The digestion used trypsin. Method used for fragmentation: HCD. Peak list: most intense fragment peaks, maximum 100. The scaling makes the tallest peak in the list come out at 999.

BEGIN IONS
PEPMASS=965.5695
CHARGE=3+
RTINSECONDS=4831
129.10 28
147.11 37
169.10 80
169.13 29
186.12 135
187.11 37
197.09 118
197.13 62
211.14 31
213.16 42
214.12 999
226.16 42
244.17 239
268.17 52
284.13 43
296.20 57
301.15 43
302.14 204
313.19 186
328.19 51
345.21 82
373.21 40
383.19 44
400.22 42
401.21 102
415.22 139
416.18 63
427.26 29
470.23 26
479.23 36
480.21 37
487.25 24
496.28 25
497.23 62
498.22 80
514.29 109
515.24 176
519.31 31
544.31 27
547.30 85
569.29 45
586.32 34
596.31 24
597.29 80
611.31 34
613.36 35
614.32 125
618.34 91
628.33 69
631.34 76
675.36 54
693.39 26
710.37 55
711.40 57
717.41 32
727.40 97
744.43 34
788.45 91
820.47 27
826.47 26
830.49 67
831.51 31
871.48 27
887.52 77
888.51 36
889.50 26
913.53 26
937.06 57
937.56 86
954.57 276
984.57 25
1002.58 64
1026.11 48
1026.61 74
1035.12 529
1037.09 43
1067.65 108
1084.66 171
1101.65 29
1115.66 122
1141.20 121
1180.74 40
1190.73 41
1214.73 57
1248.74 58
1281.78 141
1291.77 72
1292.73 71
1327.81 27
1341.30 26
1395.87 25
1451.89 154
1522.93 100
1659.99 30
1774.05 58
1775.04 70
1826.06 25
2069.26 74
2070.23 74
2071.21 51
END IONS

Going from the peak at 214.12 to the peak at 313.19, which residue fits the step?
The separation is 99.07, consistent with valine (V) at residue mass 99.07.

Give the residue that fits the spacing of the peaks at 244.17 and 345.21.
Between the peaks lies a gap of 101.04, matching threonine (T), for which the residue mass is 101.05.

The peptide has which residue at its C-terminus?
Lysine, written K.

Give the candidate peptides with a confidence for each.
  VNVSDVIVPVVGGHAGITILPLLSQATPK | 90%

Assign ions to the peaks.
{"y1": 147.11, "y2": 244.17, "y3": 345.21, "y5": 544.31, "y6": 631.34, "y7": 744.43, "y9": 954.57, "y10": 1067.65, "y11": 1180.74, "y12": 1281.78, "y14": 1451.89, "y15": 1522.93, "y16": 1659.99, "y16²⁺": 830.49, "y18": 1774.05, "y18²⁺": 887.52, "y19²⁺": 937.06, "y21²⁺": 1035.12, "y22²⁺": 1084.66, "y23²⁺": 1141.20, "y24²⁺": 1190.73, "y26²⁺": 1291.77, "y27²⁺": 1341.30, "b2": 214.12, "b3": 313.19, "b4": 400.22, "b5": 515.24, "b6": 614.32, "b7": 727.40, "b8": 826.47, "y1-H2O": 129.10, "y2-H2O": 226.16, "y3-NH3": 328.19, "y21-H2O²⁺": 1026.11, "y21-NH3²⁺": 1026.61, "b2-NH3": 197.09, "b4-NH3": 383.19, "b5-H2O": 497.23, "b5-NH3": 498.22, "b6-H2O": 596.31, "b6-NH3": 597.29, "b7-NH3": 710.37, "a2": 186.12, "a5": 487.25, "a6": 586.32, "int VS-H2O": 169.10, "int VP-CO": 169.13, "int VS": 187.11, "int VP": 197.13, "int LP": 211.14, "int VI": 213.16, "int VSD-H2O": 284.13, "int VPV": 296.20, "int NVS": 301.15, "int VSD": 302.14, "int VSDV": 401.21, "int SDVI": 415.22, "int NVSD": 416.18, "int PVVGGH": 547.30, "y19²⁺ M+1": 937.56}

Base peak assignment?
That's b2 at m/z 214.12, in other words the first 2 residues (VN), charge 1+.